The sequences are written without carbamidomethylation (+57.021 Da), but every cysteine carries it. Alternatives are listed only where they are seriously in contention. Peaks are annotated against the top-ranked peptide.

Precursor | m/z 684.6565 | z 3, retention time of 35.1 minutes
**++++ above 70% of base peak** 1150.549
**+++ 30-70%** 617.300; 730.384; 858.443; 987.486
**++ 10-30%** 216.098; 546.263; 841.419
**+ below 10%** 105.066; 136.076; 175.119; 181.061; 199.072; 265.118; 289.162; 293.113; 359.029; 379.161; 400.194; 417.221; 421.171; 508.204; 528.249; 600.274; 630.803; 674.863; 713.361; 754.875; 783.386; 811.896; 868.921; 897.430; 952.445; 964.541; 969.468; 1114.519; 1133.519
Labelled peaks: 674.863: y15^2; 754.875: y16^2; 783.386: y17^2; 811.896: y18^2; 868.921: y20^2; 897.430: y21^2; 964.541: y9
Peptide call: SGGGGGGGGCGGGGGVSSLRISSSK [90%]
Chemical formula: C78H134N30O33S; Calculated monoisotopic mass: 2050.9450 Da; Backbone bonds with an ion: 7 of 24; Protein match: Keratin, type I cytoskeletal 10 (KRT10, P13645); Organism: Homo sapiens; Stretches of unproven order: S1-G4, G11-V16, S17-K25

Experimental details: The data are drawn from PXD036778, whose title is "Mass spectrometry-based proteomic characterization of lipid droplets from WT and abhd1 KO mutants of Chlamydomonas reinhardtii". Organism(s): Chlamydomonas reinhardtii. Lipid droplets were isolated from nitrogen-starved Chlamydomonas reinhardtii wild type and two abhd1 insertional knockout mutants. Label-free proteomics compares the LD protein composition between the mutants and wild type, with three replicates each. The sample: material: isolated lipid droplets; treatment: nitrogen starvation; genotype: abhd1-2 knockout. Digested with trypsin. The instrument was Q Exactive HF.